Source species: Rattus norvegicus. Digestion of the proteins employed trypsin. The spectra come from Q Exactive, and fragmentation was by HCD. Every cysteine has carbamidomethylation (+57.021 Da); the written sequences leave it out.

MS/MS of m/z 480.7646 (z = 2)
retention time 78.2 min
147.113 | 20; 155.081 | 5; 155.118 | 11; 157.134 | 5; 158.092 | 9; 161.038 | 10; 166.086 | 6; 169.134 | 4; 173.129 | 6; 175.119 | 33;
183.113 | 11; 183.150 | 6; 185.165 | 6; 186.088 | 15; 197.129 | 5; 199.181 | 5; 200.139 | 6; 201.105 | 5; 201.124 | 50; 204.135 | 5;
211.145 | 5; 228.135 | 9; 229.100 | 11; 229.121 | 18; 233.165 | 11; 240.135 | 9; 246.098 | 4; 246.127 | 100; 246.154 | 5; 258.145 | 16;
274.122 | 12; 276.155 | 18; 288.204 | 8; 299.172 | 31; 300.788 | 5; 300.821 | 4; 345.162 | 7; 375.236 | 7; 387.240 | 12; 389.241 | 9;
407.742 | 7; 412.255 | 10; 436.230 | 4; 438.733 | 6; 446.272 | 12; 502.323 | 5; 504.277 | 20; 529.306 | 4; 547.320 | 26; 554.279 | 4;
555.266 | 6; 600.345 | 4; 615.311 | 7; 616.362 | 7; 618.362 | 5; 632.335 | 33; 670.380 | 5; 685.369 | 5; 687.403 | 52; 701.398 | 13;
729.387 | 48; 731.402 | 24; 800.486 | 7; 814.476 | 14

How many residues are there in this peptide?
Its length is 8 residues.

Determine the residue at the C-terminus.
Lysine, written K.

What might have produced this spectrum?
CLANLIEK
Confidence: confident

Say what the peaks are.
y1 at 147.113 | a2 at 246.127 | y2-H2O at 258.145 | b2 at 274.122 | y2 at 276.155 | int LAN at 299.172 | b3 at 345.162 | y3 at 389.241 | int LANL at 412.255 | y4 at 502.323 | b5-H2O at 554.279 | y5 at 616.362 | y6-NH3 at 670.380 | b6 at 685.369 | y6 at 687.403 | y7 at 800.486

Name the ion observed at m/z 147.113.
m/z 147.113 is due to y1, that is, the last residue (K), charge 1+.

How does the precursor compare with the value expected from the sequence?
Theoretical m/z 480.7628; mass error +3.8 ppm.

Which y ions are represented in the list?
y1, y2, y3, y4, y5, y6 and y7.